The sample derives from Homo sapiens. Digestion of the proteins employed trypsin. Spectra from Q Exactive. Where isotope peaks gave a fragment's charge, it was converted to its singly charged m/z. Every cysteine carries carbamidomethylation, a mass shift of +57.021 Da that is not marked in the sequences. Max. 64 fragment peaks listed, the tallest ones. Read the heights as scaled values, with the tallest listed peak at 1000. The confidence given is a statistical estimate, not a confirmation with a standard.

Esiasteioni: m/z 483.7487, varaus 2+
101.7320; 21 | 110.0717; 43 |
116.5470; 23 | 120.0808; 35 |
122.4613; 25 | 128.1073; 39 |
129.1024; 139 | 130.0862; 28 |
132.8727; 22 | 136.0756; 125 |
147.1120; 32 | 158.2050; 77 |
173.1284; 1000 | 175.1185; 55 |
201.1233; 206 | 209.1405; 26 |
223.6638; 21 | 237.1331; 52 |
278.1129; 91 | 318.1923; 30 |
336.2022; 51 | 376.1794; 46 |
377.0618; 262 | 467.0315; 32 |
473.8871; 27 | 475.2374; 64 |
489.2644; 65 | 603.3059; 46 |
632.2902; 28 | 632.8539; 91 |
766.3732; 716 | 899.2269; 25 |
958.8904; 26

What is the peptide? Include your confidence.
{"TVYNLNDK": "99%"}

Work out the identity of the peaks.
129.1024 -> y1-H2O; 130.0862 -> y1-NH3; 136.0756 -> imm Y; 147.1120 -> y1; 173.1284 -> a2; 201.1233 -> b2; 278.1129 -> internal YN; 376.1794 -> y3; 475.2374 -> precursor-NH3++; 489.2644 -> y4; 603.3059 -> y5; 766.3732 -> y6

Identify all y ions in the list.
y1, y3, y4, y5 and y6.